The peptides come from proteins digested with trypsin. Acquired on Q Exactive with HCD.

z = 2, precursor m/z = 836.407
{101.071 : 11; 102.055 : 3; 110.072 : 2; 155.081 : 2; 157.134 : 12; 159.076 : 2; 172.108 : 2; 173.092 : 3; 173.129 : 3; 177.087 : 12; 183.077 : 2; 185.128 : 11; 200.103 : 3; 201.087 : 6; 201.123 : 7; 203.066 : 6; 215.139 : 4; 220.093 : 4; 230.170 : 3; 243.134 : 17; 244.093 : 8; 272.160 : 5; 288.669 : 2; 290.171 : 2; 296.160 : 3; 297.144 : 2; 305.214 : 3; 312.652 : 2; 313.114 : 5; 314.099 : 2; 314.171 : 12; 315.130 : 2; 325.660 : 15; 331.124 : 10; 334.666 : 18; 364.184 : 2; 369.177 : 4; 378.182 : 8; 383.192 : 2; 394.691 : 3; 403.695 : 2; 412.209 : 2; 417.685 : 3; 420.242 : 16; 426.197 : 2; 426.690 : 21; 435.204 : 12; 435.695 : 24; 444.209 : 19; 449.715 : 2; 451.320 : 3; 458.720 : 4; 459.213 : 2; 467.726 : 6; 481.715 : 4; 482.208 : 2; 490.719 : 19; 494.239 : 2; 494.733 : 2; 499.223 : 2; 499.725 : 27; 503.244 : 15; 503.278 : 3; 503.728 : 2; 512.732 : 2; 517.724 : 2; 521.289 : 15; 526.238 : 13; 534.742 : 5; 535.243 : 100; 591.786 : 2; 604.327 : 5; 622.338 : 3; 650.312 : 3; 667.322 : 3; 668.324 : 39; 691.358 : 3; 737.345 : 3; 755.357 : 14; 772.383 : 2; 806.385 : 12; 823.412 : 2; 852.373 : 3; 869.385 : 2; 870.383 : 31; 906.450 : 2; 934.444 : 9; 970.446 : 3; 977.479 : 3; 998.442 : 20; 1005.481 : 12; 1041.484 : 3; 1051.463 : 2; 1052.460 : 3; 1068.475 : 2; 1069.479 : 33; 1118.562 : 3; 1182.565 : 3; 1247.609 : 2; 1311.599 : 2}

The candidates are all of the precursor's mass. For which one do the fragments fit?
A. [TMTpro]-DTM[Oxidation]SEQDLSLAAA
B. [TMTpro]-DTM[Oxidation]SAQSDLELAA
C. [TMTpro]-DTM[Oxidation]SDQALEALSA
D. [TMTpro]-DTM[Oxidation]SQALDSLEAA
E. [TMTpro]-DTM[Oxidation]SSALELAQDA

C = [TMTpro]-DTM[Oxidation]SDQALEALSA. The b and y ion matches total 4 for A, 5 for B, 11 for C, 5 for D and 4 for E.

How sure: secure
Marked peaks:
mz,ion
101.071,imm(Q)
102.055,imm(E)
159.076,y2-H2O
177.087,y2
272.160,y3-H2O
290.171,y3
296.160,internal ALE-H2O
305.214,intact tag
313.114,internal SDQ-H2O
314.171,internal ALE
315.130,internal DQA
331.124,internal SDQ
420.242,b1
503.278,b2-H2O
521.289,b2
604.327,b3-CH4SO
650.312,b3-H2O
668.324,b3
691.358,b4-CH4SO
737.345,b4-H2O
755.357,b4
806.385,b5-CH4SO
852.373,b5-H2O
870.383,b5
934.444,b6-CH4SO
970.446,a6
998.442,b6
1005.481,b7-CH4SO
1041.484,a7
1051.463,b7-H2O
1052.460,b7-NH3
1069.479,b7
1118.562,b8-CH4SO
1182.565,b8
1247.609,b9-CH4SO
1311.599,b9